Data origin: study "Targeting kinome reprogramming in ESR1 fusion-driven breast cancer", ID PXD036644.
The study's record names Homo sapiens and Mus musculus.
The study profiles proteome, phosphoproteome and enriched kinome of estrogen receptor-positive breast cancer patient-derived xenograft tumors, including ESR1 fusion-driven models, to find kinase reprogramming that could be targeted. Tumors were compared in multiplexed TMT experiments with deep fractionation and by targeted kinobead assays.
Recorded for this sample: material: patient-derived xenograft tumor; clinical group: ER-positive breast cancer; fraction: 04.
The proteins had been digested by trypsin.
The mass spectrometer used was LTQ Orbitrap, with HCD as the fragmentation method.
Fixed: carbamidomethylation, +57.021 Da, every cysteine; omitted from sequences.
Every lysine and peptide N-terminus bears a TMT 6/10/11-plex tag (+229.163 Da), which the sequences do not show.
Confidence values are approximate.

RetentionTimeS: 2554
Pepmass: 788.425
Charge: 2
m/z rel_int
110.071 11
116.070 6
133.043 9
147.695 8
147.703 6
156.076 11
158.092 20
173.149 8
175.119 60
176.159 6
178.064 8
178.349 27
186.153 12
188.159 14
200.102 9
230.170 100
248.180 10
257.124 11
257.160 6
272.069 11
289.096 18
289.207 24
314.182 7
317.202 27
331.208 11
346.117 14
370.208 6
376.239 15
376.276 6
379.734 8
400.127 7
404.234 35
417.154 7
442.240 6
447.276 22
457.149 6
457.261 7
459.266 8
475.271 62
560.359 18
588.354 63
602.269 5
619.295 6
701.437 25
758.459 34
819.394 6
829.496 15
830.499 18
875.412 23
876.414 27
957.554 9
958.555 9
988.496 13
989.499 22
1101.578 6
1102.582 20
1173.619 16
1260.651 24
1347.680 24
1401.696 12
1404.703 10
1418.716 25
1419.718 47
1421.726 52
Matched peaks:
175.119	y1 +R
331.208	y3 +GV
459.266	y4 +Q
619.295	y5 +C
875.412	y8 +GAQ
988.496	y9 +L
1101.578	y10 +L
317.202	b1 +S
404.234	b2 +S
475.271	b3 +A
588.354	b4 +L
701.437	b5 +L
758.459	b6 +G
829.496	b7 +A
957.554	b8 +Q
158.092	y1-NH3
257.160	y2-NH3
314.182	y3-NH3
442.240	y4-NH3
602.269	y5-NH3
457.261	b3-H2O
289.207	a1
376.239	a2
447.276	a3
560.359	a4
200.102	int AQ
257.124	int GAQ
289.096	int QC
346.117	int CQG
370.208	int LGAQ
417.154	int QCQ
133.043	immonium C(cam)
230.170	tag ion
958.555	b8 13C
Best match: SSALLGAQCQGVR
Assignment confidence: 99%
Monoisotopic mass: 1574.8402 Da; Cleavages seen: 11 of 12; Protein: Protein KHNYN (KHNYN, O15037); Species: Homo sapiens